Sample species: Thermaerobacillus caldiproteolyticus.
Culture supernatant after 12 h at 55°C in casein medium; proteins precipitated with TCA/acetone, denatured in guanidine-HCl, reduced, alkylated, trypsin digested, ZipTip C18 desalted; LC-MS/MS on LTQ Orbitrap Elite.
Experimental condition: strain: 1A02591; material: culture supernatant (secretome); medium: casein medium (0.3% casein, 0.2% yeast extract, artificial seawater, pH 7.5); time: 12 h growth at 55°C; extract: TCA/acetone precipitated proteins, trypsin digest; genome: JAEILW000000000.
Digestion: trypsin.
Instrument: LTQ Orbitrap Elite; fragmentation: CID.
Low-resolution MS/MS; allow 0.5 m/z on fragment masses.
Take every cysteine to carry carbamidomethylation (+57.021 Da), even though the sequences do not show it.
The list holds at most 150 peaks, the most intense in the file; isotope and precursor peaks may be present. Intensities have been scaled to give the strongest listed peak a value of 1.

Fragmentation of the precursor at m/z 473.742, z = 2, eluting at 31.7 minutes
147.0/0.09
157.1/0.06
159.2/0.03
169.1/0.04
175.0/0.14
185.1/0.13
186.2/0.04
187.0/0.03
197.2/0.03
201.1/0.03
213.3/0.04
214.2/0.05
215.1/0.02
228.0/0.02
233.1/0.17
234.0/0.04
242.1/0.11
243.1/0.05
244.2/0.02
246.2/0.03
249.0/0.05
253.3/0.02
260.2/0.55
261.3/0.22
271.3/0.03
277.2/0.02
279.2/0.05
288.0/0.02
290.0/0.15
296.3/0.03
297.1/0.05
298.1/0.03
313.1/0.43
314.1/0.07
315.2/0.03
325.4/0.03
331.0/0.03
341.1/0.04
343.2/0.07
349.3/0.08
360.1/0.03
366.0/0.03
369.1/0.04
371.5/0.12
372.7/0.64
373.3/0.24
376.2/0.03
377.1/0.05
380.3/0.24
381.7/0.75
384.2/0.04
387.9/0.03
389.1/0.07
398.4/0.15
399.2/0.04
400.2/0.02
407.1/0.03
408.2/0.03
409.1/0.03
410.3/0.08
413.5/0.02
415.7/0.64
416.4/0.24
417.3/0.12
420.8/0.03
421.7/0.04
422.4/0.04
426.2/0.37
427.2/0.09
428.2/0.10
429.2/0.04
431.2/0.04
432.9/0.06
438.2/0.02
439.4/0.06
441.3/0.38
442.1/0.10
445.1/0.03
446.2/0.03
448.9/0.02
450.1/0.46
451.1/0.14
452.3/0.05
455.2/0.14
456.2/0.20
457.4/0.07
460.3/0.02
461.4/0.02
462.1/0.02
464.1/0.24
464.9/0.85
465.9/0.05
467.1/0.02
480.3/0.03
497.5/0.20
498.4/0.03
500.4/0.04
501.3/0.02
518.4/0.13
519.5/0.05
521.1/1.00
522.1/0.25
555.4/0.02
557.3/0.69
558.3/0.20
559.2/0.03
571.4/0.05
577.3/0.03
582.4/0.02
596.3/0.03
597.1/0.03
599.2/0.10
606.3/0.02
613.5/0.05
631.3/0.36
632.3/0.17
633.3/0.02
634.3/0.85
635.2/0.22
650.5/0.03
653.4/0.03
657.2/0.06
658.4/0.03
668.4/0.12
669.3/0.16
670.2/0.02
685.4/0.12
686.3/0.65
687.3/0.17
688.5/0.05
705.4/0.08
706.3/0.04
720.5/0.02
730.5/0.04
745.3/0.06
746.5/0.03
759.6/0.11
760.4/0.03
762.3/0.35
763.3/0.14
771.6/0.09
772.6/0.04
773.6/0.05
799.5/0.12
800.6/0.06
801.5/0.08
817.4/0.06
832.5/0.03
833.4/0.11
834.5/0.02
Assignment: LAQIACDR 0.99
Formula: C38H67N13O13S; Calculated mass: 945.4702 Da; Intensity explained: 36%; Cleavages seen: 7 of 7; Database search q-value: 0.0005; From protein: 4-hydroxy-4-methyl-2-oxoglutarate aldolase (HNR31_002716, A0A7V9Z8B6); Order not fixed by the main ion series: none
What each peak is: y1 at 175.0, b2 at 185.1, y2 at 290.0, b3 at 313.1, y6(2+) at 381.7, b4 at 426.2, b4 iso1 at 427.2, y3 at 450.1, y3 iso1 at 451.1, precursor-18(2+) at 464.9, b5-17 at 480.3, y4 at 521.1, y4 iso1 at 522.1, y5 at 634.3, y5 iso1 at 635.2, b6 at 657.2, b6 iso1 at 658.4, y6 at 762.3, y6 iso1 at 763.3, y7 at 833.4, y7 iso1 at 834.5